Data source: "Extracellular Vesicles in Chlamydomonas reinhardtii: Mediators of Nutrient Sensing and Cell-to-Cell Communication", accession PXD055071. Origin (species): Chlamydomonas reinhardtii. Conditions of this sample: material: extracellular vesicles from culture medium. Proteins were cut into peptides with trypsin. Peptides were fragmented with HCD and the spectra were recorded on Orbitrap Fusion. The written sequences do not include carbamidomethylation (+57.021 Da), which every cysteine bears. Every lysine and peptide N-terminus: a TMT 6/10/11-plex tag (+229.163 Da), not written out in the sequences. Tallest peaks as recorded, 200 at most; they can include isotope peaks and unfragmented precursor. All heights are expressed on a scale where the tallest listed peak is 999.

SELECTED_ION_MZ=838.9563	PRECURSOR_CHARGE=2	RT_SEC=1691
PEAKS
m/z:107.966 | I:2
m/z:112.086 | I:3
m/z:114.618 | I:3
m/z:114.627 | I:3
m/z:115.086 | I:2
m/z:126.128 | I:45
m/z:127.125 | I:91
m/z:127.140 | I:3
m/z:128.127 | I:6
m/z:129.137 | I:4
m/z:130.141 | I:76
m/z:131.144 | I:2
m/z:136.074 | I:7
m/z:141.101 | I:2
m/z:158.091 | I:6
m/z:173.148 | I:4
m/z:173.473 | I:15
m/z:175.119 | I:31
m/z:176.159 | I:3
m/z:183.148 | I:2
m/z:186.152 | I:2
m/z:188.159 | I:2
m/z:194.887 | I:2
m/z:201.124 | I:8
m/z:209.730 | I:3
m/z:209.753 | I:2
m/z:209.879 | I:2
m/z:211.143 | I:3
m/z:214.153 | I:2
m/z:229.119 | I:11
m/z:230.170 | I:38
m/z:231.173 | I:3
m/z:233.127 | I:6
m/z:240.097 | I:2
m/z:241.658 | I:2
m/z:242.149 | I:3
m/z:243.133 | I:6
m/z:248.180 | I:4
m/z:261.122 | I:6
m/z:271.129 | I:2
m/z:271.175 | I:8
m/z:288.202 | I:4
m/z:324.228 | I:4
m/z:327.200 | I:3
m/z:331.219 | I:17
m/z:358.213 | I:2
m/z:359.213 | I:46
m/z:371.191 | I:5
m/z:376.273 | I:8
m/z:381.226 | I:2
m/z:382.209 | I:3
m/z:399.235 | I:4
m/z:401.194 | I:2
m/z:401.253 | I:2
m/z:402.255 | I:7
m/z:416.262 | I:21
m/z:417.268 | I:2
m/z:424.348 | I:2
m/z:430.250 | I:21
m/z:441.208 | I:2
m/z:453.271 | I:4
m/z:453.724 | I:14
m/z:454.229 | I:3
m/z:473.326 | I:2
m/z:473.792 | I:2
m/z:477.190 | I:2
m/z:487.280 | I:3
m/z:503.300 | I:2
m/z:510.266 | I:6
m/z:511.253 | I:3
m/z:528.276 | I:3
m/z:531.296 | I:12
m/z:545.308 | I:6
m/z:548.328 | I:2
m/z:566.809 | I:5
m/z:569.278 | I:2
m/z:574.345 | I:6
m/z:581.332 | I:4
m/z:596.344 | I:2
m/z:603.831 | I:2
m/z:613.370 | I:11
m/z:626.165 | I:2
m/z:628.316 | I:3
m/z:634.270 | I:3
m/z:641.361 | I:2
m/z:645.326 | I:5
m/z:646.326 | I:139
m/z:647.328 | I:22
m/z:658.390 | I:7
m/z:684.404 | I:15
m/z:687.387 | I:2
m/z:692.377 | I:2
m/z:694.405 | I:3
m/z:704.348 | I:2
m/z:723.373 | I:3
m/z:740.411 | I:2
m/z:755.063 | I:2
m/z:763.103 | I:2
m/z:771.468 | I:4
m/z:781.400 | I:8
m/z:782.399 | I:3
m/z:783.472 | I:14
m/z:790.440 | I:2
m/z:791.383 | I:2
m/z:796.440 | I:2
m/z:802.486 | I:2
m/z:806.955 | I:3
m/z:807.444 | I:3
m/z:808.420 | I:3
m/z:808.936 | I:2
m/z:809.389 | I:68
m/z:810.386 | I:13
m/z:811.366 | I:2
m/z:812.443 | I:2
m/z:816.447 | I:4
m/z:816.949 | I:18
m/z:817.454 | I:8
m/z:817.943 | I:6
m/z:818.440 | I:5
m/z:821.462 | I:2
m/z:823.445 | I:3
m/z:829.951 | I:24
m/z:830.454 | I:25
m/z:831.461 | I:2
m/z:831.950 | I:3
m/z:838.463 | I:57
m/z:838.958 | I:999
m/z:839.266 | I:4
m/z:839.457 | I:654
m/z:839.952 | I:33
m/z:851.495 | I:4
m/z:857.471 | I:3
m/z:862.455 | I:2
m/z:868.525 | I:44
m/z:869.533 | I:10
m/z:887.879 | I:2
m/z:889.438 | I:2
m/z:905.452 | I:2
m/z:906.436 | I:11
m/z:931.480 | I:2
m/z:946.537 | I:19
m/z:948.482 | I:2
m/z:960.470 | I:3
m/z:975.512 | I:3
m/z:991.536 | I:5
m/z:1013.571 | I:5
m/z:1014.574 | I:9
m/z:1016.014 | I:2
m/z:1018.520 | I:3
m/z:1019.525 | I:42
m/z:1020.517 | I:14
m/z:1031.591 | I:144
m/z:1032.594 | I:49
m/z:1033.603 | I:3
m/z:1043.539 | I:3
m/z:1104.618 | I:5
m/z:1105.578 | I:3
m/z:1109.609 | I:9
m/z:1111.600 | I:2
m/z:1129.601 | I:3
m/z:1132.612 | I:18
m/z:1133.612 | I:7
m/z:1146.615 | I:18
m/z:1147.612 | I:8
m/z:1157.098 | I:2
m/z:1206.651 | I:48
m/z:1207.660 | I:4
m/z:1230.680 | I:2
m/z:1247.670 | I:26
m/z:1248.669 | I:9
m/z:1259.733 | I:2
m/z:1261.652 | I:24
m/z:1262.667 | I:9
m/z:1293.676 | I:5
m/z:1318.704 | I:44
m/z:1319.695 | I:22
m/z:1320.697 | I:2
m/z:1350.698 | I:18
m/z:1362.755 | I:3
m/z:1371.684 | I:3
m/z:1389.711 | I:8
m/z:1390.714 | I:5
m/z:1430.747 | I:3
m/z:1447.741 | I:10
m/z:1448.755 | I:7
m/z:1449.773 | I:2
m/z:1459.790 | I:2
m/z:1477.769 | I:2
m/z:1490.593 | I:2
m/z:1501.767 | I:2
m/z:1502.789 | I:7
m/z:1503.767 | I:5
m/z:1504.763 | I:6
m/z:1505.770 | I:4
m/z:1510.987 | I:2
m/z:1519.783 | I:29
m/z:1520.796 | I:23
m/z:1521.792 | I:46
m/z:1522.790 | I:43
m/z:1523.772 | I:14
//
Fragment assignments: immonium R-NH3 112.09, tag reporter 126.13, tag reporter 127.13, tag reporter 128.13, tag reporter 129.14, tag reporter 130.14, tag reporter 131.14, immonium Y 136.07, y1-NH3 158.09, y1 175.12, int. PL-CO 183.15, int. PL 211.14, int. QL-CO 214.15, cleaved tag 230.17, cleaved tag 13C 231.17, int. YP-CO 233.13, int. QL 242.15, int. LE 243.13, int. YP 261.12, y2-NH3 271.18, y2 288.20, int. PLL 324.23, a1 331.22, b1 359.21, int. LEQ 371.19, y3-NH3 399.24, a2 402.26, y3 416.26, y3 13C 417.27, b2 430.25, int. PLLE 453.27, a3 503.30, y4-NH3 528.28, b3 531.30, y4 545.31, int. PLLEQ 581.33, b4-H2O 628.32, y5-NH3 641.36, b4 646.33, b4 13C 647.33, y5 658.39, y6 771.47, b5-H2O 791.38, b5 809.39, b5 13C 810.39, precursor-H2O^2 829.95, precursor-H2O^2 13C 830.45, precursor^2 838.96, precursor^2 13C 839.46, precursor^2 13C2 839.95, y7-NH3 851.50, y7 868.53, y7 13C 869.53, b6 906.44, a7 991.54, y8-H2O 1013.57, b7 1019.53, y8 1031.59, y8 13C 1032.59, y8 13C2 1033.60, a8 1104.62, y9-NH3 1129.60, b8 1132.61, b8 13C 1133.61, y9 1146.62, y9 13C 1147.61, y10 1247.67, y10 13C 1248.67, b9 1261.65, y11 1318.70, b10 1389.71, b10 13C 1390.71, b11 1502.79
Proposed sequence: EATDYPLLEQLR
Conf.: very strong, 99%
Modified residues: only the fixed ones; Theoretical neutral mass: 1675.8984 Da; Precursor mass error: -0.2 ppm; Source protein: Uncharacterized protein (CHLRE_03g205473v5, A0A2K3DZT0); Order taken from the database: none